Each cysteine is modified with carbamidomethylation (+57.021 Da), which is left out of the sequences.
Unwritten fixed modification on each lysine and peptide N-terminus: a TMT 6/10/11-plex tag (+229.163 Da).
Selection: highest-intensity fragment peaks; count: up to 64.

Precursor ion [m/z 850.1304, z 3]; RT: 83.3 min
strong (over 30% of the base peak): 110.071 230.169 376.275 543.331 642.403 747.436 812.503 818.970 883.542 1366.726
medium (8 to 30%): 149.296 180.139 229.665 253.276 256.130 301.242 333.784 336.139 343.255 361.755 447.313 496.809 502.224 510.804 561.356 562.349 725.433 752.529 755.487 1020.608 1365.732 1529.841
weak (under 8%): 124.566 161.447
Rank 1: VVDVIGAHYPGTYTVWNAK, fairly confident
Molecular formula: C114[13C]8H184N26[15N]2O31
Calculated mass: 2547.3891 Da
Precursor error: -7.8 ppm
Intensity explained: 74%
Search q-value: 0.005
Protein: Galactocerebrosidase (Galc, P54818)
Species: Mus musculus
Neutral mass: 2547.369 Da
Order not fixed by the main ion series: V1-D3, P10-V15
Ions assigned: 376.275 y1+; 447.313 y2+; 561.356 y3+; 747.436 y4+; 1365.732 y10+; 543.331 b3+; 642.403 b4+; 755.487 b5+; 812.503 b6+; 883.542 b7+; 1020.608 b8+; 510.804 b8++; 301.242 a1+; 256.130 int. PGT; 110.071 imm H; 230.169 intact tag; 1366.726 y10+ iso1

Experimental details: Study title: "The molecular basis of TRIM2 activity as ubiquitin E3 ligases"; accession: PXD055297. The study's record names Homo sapiens and Mus musculus. The sample: method: TMT isobaric labelling, high pH reversed-phase fractionation, nanoLC-MS/MS DDA; fraction: fraction 7. The proteins had been digested by trypsin. Fragmentation = HCD.